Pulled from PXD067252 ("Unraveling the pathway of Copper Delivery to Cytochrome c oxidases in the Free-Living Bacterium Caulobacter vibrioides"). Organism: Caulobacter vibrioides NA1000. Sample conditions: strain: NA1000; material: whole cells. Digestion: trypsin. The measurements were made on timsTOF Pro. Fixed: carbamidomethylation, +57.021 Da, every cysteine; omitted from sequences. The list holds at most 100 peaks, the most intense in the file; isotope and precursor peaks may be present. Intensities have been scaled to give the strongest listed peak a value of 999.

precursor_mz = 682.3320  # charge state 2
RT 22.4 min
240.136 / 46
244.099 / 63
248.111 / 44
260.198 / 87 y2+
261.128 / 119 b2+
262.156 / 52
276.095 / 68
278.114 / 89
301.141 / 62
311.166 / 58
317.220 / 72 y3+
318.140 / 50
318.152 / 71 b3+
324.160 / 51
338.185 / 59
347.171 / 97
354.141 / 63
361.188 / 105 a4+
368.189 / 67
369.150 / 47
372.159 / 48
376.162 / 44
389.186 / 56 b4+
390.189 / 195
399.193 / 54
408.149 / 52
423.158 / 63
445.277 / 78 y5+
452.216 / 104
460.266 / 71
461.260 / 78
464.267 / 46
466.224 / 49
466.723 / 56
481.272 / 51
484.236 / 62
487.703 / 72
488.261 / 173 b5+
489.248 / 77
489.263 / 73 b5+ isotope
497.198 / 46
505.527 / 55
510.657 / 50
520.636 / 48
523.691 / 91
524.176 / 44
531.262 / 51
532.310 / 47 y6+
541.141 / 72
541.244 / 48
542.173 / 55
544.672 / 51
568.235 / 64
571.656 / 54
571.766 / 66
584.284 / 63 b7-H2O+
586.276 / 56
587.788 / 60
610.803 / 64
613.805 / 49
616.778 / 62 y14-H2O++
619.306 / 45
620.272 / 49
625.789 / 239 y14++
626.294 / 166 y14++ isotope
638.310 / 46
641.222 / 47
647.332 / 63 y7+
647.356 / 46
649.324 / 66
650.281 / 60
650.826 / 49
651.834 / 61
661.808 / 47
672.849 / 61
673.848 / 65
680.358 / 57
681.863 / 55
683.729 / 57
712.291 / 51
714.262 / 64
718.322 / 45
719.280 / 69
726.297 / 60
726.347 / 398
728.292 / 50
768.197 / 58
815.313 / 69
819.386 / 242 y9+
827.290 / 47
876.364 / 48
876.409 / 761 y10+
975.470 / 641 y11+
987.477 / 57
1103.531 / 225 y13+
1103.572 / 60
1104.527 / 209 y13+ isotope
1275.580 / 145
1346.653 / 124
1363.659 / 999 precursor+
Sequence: LM[Oxidation]GAVGGDDSGAGLK
Conf.: 0.99
PTMs: oxidation on M2; Theoretical neutral mass: 1362.6449 Da; Matched intensity: 47%; Bond coverage: 11 of 14; Protein's organism: Caulobacter vibrioides; Observed mass: 1362.649 Da; Residues whose order the peaks leave open: G7-D8, G11-A12, L14-K15